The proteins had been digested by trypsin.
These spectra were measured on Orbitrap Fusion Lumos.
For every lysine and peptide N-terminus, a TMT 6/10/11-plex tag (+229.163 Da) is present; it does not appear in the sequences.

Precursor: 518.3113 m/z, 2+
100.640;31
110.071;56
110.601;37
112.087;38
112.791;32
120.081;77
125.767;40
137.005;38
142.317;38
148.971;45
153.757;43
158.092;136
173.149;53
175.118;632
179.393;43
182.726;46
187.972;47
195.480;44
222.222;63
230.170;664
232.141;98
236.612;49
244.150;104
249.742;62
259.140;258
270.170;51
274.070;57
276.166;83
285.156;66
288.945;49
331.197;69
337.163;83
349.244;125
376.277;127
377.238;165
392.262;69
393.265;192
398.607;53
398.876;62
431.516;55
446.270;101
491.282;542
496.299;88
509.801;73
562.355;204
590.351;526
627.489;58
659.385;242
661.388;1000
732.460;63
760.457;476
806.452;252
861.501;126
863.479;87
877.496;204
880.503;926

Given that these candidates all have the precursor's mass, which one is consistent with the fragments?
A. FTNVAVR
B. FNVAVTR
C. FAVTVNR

It is B, FNVAVTR.

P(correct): 99%
Assigned peaks:
* 661.388 = b(4)
* 230.170 = tag ion
* 175.118 = y(1)
* 491.282 = b(2)
* 590.351 = b(3)
* 760.457 = b(5)
* 259.140 = y(2)-NH3
* 659.385 = y(6)
* 562.355 = a(3)
* 377.238 = b(1)
* 158.092 = y(1)-NH3
* 861.501 = b(6)
* 349.244 = a(1)
* 446.270 = y(4)
* 276.166 = y(2)
* 120.081 = Imm-F
* 509.801 = p-NH3++
* 285.156 = int(NVA)
* 732.460 = a(5)
* 112.087 = Imm-R-NH3